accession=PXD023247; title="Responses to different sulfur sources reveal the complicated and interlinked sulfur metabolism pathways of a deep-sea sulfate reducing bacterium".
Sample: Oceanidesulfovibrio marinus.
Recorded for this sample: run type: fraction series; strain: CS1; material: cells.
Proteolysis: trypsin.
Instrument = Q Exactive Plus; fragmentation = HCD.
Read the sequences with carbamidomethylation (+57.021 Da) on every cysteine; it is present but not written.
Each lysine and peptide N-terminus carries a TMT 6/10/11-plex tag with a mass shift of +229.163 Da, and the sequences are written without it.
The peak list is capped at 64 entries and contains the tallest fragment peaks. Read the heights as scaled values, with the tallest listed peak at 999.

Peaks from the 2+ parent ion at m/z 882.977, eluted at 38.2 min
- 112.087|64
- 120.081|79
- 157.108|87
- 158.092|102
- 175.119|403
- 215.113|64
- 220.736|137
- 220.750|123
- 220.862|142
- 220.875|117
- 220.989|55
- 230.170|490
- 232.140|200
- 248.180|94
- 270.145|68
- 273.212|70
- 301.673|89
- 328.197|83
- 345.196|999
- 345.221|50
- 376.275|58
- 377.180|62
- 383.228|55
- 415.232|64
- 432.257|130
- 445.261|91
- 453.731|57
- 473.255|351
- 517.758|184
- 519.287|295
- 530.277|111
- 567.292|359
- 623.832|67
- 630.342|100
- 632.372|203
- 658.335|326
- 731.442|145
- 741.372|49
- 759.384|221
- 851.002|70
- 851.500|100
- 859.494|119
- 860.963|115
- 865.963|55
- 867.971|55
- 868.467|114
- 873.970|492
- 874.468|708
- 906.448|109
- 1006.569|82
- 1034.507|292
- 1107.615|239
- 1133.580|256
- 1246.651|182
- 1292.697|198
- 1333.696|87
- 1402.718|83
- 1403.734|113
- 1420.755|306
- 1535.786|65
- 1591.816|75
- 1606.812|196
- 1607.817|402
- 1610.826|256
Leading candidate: DQGQTFQVISSIGR [99%]
Modified residues: only the fixed ones | Theoretical neutral mass: 1763.9369 Da | Matched intensity: 69% | Bond coverage: 13 of 13 | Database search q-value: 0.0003 | Source protein: Ancillary SecYEG translocon subunit (DQK91_13370, A0A6P1ZG37) | Protein positions: 142-155 | Species: Oceanidesulfovibrio marinus | Residues the ladder does not order: none
Fragment annotation: Imm-R-NH3 (112.087); Imm-F (120.081); y1-H2O (157.108); y1-NH3 (158.092); y1 (175.119); y2-NH3 (215.113); cleaved tag (230.170); y2 (232.140); y3-NH3 (328.197); b1 (345.196); y3 (345.221); int. QTF (377.180); y4-NH3 (415.232); y4 (432.257); a2 (445.261); b2 (473.255); y5 (519.287); b3 (530.277); a4 (630.342); y6 (632.372); b4 (658.335); y7 (731.442); b5-H2O (741.372); b5 (759.384); y8 (859.494); parent-H2O++ (873.970); parent-NH3++ (874.468); b6 (906.448); y9 (1006.569); b7 (1034.507); y10 (1107.615); b8 (1133.580); b9 (1246.651); y12 (1292.697); b10 (1333.696); b11-H2O (1402.718); y13-NH3 (1403.734)